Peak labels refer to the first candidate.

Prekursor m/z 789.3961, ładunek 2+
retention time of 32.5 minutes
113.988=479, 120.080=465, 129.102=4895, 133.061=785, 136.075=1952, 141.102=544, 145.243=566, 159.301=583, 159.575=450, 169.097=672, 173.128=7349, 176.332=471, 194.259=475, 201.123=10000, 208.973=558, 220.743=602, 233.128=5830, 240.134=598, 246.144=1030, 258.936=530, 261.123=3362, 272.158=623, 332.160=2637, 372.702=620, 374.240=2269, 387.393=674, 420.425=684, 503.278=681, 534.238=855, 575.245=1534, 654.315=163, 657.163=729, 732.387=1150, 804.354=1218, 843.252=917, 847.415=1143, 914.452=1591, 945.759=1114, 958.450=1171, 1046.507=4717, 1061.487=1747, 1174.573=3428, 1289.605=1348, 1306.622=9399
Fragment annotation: 201.123 = b2, 1306.622 = y11, 173.128 = a2, 233.128 = PY-CO internal, 1046.507 = y9, 261.123 = PY internal, 332.160 = APY internal, 374.240 = y3, 136.075 = Imm-Y, 575.245 = PYAQD internal, 1289.605 = y11-NH3, 958.450 = y8-NH3, 732.387 = y6, 847.415 = y7, 246.144 = y2, 133.061 = y1, 503.278 = y4, 169.097 = AP internal, 272.158 = b3, 141.102 = AP-CO internal
Matches:
  SLAPYAQDTQEKLN (prob. 0.99)
Formula: C68H108N18O25 | Theoretical neutral mass: 1576.7733 Da | Share of listed intensity explained: 70% | Backbone bonds with an ion: 9 of 13 | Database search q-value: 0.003 | Protein match: Apolipoprotein A-IV (APOA4, P06727) | Residues: 222-235 | Precursor neutral mass: 1576.778 Da | Residues the ladder does not order: S1-L2, P4-Y5, A6-Q7, T9-Q10

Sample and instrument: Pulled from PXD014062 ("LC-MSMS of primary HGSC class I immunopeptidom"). Biological source: Homo sapiens. Tumor homogenized in CHAPS lysis buffer; MHC class I peptides immunoprecipitated with W6/32 antibody beads, dried; nano-LC C18 56-min gradient on Q Exactive HF, data-dependent top-20 MS/MS. Conditions of this sample: material: ovarian tumor tissue; clinical group: high-grade serous ovarian carcinoma; extract: MHC class I immunoprecipitated peptides (W6/32). Which protease was used? None; the peptides were measured undigested. Acquired on Q Exactive HF.